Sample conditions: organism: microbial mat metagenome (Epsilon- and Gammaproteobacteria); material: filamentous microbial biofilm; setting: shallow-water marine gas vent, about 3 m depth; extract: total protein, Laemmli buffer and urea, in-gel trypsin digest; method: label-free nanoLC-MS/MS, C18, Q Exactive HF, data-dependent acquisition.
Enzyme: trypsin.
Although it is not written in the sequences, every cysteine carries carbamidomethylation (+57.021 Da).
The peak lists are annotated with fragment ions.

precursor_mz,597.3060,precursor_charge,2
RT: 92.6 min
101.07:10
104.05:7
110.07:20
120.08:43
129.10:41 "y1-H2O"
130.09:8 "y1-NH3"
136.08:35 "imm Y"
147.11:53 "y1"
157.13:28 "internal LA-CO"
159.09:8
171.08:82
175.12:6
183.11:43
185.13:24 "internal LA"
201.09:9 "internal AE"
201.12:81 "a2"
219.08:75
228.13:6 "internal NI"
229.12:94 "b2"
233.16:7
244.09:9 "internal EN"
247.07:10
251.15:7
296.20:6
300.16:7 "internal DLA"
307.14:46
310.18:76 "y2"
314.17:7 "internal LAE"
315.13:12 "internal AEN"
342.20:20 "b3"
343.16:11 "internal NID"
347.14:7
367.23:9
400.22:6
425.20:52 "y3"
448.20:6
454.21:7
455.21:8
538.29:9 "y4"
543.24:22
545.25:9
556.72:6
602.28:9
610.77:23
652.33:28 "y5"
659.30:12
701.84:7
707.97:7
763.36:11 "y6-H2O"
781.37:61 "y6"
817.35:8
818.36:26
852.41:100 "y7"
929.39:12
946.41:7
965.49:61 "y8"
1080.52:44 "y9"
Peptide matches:
  LDLAENIDYK (very strong, 99%)
Calculated mass: 1192.5976 Da
Precursor error: -0.1 ppm
Stretches of unproven order: none